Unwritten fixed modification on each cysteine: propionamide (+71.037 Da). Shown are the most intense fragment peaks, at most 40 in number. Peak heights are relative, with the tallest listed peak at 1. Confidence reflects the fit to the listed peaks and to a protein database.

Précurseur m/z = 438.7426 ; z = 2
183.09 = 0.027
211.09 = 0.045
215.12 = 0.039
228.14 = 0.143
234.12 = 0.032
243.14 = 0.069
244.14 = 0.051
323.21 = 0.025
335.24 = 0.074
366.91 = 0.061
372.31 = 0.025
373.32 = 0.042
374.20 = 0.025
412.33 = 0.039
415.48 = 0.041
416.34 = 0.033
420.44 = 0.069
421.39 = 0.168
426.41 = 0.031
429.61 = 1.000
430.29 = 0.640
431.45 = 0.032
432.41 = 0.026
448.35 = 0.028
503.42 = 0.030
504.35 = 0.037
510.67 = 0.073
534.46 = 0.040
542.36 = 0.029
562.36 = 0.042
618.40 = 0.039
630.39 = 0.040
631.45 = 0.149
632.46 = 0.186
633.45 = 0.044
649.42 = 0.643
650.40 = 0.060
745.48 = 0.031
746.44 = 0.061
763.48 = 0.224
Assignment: INSNITSK (0.99)
PTMs: none
Precursor mass error: -0.7 ppm
Matched intensity: 62%
Measured neutral mass: 875.471 Da
Fragment ions: 234.12: y2 +SK, 335.24: y3 +T, 448.35: y4 +I, 562.36: y5 +N, 649.42: y6 +S, 763.48: y7 +N, 228.14: b2 +IN, 542.36: b5 +SNI, 631.45: y6-H2O, 632.46: y6-NH3, 745.48: y7-H2O, 746.44: y7-NH3, 211.09: b2-NH3, 429.61: precursor-H2O++, 633.45: y6-NH3 M+1, 650.40: y6 M+1

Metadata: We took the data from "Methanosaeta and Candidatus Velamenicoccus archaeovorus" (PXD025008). Recorded for this sample: run type: fraction series; organism: Methanosaeta and Candidatus Velamenicoccus archaeovorus (enrichment culture); material: cells; medium: methanogenic medium with limonene as carbon source; extract: 10 000 S pellet (10kS cells); fraction: gel slice 04. The digestion used trypsin. Fragmentation was carried out by CID, with LTQ Orbitrap Velos as the instrument. The fragment scans are low resolution (about ±0.5 m/z).